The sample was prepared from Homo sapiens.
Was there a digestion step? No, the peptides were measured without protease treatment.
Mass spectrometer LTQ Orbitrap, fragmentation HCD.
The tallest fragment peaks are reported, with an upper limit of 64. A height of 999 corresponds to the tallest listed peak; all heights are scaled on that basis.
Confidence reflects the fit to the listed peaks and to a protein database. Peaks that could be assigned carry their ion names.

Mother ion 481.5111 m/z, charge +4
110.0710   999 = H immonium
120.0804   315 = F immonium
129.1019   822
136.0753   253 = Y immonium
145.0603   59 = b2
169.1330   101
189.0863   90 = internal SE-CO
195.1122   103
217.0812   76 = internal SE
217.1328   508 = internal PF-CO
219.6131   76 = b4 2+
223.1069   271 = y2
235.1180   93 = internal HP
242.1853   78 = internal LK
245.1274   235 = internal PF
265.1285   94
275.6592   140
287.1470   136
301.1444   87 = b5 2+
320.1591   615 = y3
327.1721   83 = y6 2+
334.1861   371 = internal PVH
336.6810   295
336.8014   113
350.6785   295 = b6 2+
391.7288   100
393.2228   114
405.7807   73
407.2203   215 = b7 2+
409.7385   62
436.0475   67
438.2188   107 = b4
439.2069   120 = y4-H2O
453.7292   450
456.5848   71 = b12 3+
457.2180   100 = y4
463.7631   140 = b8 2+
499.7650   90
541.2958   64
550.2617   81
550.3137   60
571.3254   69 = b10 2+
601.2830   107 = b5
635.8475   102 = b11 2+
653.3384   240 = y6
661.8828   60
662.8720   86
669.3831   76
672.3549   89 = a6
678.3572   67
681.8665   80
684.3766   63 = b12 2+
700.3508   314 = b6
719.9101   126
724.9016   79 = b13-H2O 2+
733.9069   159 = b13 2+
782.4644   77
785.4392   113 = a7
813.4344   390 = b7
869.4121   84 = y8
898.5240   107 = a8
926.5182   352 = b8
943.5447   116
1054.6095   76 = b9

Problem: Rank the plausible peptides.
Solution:
1) GSHRYVILKSEPVHPFG [99%]

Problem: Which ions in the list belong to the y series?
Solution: y2, y3, y4, y6 and y8.

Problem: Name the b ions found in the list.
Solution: b2, b4, b5, b6, b7, b8, b9, b10, b11, b12 and b13.

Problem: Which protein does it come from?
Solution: Prolow-density lipoprotein receptor-related protein 1 (LRP1, Q07954), residues 2408 to 2424.

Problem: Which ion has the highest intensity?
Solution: The identity of the m/z 110.0710 peak is H immonium: the immonium ion of histidine.